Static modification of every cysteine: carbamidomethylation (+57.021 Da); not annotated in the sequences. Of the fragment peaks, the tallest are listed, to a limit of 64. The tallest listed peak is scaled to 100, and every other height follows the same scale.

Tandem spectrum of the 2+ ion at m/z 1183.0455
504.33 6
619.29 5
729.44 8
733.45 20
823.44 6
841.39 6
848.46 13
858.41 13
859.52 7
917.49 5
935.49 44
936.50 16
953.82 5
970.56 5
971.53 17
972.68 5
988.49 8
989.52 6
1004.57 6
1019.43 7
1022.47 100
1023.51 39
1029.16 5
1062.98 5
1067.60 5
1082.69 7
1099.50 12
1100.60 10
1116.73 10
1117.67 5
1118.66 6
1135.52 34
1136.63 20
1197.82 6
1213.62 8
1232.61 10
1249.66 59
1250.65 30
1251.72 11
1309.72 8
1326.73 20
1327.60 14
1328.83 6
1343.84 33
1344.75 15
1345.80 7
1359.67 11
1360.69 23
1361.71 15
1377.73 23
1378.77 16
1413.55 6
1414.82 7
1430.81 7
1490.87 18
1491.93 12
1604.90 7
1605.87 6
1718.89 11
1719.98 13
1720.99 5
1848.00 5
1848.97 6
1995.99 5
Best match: LQEFENNLQNLSSDNDLEDK (firm)
Formula: C98H153N27O41 | Theoretical neutral mass: 2364.0717 Da | Mass error: +2.0 ppm | Matched intensity: 85% | Backbone bonds with an ion: 12 of 19 | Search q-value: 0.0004 | Source protein: Protein GrpE (grpE, Q602D9) | Position in protein: 8-27 | Protein's organism: Mesomycoplasma hyopneumoniae
Fragment annotation:
504.33 → y4+
619.29 → y5+
733.45 → y6+
848.46 → y7+
935.49 → y8+
1022.47 → y9+
1135.52 → y10+
1249.66 → y11+
1377.73 → y12+
1490.87 → y13+
1718.89 → y15+
1848.00 → y16+
988.49 → b8+
1116.73 → b9+
1343.84 → b11+
1430.81 → b12+
917.49 → y8-H2O+
1004.57 → y9-H2O+
1118.66 → y10-NH3+
1232.61 → y11-NH3+
1359.67 → y12-H2O+
1360.69 → y12-NH3+
858.41 → b7-NH3+
970.56 → b8-H2O+
971.53 → b8-NH3+
1099.50 → b9-NH3+
1213.62 → b10-NH3+
1326.73 → b11-NH3+
859.52 → b7-NH3+ 13C
936.50 → y8+ 13C
972.68 → b8-NH3+ 13C
989.52 → b8+ 13C
1023.51 → y9+ 13C
1100.60 → b9-NH3+ 13C
1136.63 → y10+ 13C
1250.65 → y11+ 13C
1327.60 → b11-NH3+ 13C
1344.75 → b11+ 13C
1361.71 → y12-NH3+ 13C
1378.77 → y12+ 13C
1491.93 → y13+ 13C
1719.98 → y15+ 13C
1848.97 → y16+ 13C

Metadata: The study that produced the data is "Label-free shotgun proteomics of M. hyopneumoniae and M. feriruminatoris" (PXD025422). The study's record names Mesomycoplasma hyopneumoniae 232 and Mycoplasma feriruminatoris. Conditions of this sample: strain: 232; material: cells; medium: Hayflick medium without glucose with 0.5% sodium pyruvate; time: 48 h growth. Proteins were proteolysed with trypsin. Instrument: LTQ Orbitrap Velos; fragmentation: CID. The fragment scans are low resolution (about ±0.5 m/z).